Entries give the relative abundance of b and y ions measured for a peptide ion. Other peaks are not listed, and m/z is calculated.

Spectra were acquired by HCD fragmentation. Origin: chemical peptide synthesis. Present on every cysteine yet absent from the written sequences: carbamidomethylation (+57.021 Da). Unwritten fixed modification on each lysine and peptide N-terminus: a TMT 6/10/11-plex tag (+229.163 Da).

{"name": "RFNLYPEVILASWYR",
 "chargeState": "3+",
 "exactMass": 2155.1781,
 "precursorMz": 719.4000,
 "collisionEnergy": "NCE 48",
 "mz_values": [175.119, 193.639, 267.173, 324.195, 338.182, 380.737, 386.271, 462.269, 510.795, 524.262, 533.340, 575.316, 611.294, 624.851, 647.383, 681.393, 682.331, 760.467, 795.415, 908.499, 923.530, 1007.567, 1136.610, 1149.625, 1233.663],
 "intensity_values": [810, 170, 90, 1000, 220, 300, 260, 400, 230, 100, 80, 730, 180, 180, 450, 50, 330, 240, 330, 200, 170, 80, 50, 160, 120],
 "ion": ["y1", "b1++", "b2++", "b3++", "y2", "b4++", "b1", "b5++", "b6++", "y3", "b2", "b7++", "y4", "b8++", "b3", "b9++", "y5", "b4", "y6", "y7", "b5", "y8", "y9", "b7", "y10"]}

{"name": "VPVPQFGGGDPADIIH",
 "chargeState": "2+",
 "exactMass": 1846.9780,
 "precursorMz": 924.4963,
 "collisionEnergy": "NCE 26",
 "mz_values": [156.077, 269.161, 329.239, 382.245, 426.291, 497.272, 525.360, 662.320, 665.362, 750.471, 760.381, 780.389, 837.410, 894.432, 897.540, 951.453, 954.561, 1011.582, 1068.604, 1098.521, 1183.631, 1323.633, 1351.721, 1466.748, 1519.754, 1579.832, 1692.916],
 "intensity_values": [860, 460, 1000, 160, 30, 60, 660, 110, 720, 90, 60, 10, 10, 20, 120, 40, 50, 30, 30, 20, 570, 130, 20, 110, 180, 90, 120],
 "ion": ["y1", "y2", "b1", "y3", "b2", "y4", "b3", "y13++", "y6", "b5", "y15++", "y7", "y8", "y9", "b6", "y10", "b7", "b8", "b9", "y11", "b10", "y13", "b12", "b13", "y15", "b14", "b15"]}

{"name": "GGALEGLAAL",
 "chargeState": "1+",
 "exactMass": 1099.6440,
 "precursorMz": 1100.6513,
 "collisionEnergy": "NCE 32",
 "mz_values": [287.192, 344.213, 387.260, 415.250, 528.334, 657.377, 686.408, 714.398, 827.482, 898.520, 969.557],
 "intensity_values": [90, 110, 160, 510, 560, 950, 30, 860, 1000, 960, 480],
 "ion": ["b1", "b2", "y4", "b3", "b4", "b5", "y7", "b6", "b7", "b8", "b9"]}

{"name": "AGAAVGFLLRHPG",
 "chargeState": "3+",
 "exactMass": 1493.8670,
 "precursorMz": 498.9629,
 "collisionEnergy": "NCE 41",
 "mz_values": [120.081, 173.092, 301.207, 310.151, 346.714, 358.229, 420.248, 429.266, 448.759, 466.252, 500.303, 579.336, 593.369, 599.371, 656.393, 661.898, 692.420, 803.461, 839.489, 896.510, 916.545, 995.578, 1029.629, 1137.653],
 "intensity_values": [540, 680, 70, 90, 20, 130, 20, 760, 10, 100, 1000, 240, 240, 170, 440, 20, 200, 140, 70, 220, 60, 20, 20, 10],
 "ion": ["Imm-F", "y2", "b1", "y3", "y6++", "b2", "y7++", "b3", "y8++", "y4", "b4", "y5", "b10++", "b5", "b6", "b11++", "y6", "b7", "y7", "y8", "b8", "y9", "b9", "y11"]}

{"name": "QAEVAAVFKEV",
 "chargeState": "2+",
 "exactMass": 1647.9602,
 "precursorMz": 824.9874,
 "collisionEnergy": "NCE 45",
 "mz_values": [358.229, 429.266, 558.308, 604.387, 657.377, 728.414, 751.455, 799.451, 850.524, 898.520, 921.561, 992.598, 1045.588, 1091.666],
 "intensity_values": [790, 380, 1000, 150, 450, 530, 190, 400, 70, 120, 50, 40, 30, 20],
 "ion": ["b1", "b2", "b3", "y3", "b4", "b5", "y4", "b6", "y5", "b7", "y6", "y7", "b8", "y8"]}

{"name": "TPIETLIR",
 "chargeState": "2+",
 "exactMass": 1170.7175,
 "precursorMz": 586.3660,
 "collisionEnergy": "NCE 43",
 "mz_values": [175.119, 288.203, 331.218, 401.287, 421.261, 428.271, 502.335, 541.355, 631.377, 670.397, 744.461, 771.445, 841.514, 884.529],
 "intensity_values": [1000, 120, 780, 90, 10, 20, 460, 290, 130, 480, 110, 530, 850, 160],
 "ion": ["y1", "y2", "b1", "y3", "y7++", "b2", "y4", "b3", "y5", "b4", "y6", "b5", "y7", "b6"]}